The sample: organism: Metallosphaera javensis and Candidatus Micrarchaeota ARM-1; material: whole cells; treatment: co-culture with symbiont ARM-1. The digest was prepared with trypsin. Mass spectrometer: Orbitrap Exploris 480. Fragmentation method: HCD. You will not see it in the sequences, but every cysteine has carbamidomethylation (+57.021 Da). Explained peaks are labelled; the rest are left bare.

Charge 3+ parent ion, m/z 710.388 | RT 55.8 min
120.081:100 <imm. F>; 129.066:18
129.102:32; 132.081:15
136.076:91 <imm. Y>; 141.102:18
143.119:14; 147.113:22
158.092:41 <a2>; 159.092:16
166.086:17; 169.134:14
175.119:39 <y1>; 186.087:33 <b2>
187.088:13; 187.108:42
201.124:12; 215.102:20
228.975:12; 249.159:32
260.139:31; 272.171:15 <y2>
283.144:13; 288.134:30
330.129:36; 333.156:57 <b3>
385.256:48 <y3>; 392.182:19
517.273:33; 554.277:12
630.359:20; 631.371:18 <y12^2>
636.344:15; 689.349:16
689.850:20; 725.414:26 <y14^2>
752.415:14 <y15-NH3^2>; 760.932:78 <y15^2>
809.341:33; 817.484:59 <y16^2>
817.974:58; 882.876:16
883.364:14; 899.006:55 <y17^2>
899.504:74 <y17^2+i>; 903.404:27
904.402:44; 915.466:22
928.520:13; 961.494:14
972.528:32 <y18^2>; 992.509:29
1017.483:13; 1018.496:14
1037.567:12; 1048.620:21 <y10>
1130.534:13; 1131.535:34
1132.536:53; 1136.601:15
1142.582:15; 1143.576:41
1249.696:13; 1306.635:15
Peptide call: NAFYIASTGRPGPVVVDIPR [99%]
Elemental formula: C97H153N27O27
Matched intensity: 43%
Cleavages seen: 10 of 19
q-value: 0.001
Order not shown by the fragments: N1-A2, S7-T8, G9-R10, P11-D17